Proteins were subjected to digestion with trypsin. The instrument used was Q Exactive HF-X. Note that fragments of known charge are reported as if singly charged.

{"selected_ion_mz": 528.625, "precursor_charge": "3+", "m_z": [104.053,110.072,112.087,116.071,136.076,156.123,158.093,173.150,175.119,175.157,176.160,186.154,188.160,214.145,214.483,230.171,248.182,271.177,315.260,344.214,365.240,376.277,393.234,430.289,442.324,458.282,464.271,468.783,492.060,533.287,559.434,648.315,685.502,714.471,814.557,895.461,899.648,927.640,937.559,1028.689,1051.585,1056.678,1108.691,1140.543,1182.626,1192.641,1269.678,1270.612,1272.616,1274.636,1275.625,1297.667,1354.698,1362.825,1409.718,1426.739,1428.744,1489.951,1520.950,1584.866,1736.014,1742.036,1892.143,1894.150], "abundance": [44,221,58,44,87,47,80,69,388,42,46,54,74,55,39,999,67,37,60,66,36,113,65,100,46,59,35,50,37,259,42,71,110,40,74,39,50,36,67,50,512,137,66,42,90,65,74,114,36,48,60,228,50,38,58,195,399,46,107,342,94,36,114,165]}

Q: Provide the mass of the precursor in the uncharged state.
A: Neutral mass = 3 × (m/z − 1.00728) = 1582.853 Da.

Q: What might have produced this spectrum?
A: {"[TMT6plex]-YAK[TMT6plex]DDMNIR": 0.99}

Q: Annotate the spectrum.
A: y1 = 175.119, y4 = 533.287, y5 = 648.315, b1 = 393.234, b2 = 464.271, b4 2+ = 468.783, b5 = 1051.585, b6 = 1182.626, y1-NH3 = 158.093, y2-NH3 = 271.177, a1 = 365.240, M immonium = 104.053, R-NH3 immonium = 112.087, Y immonium = 136.076, whole tag = 230.171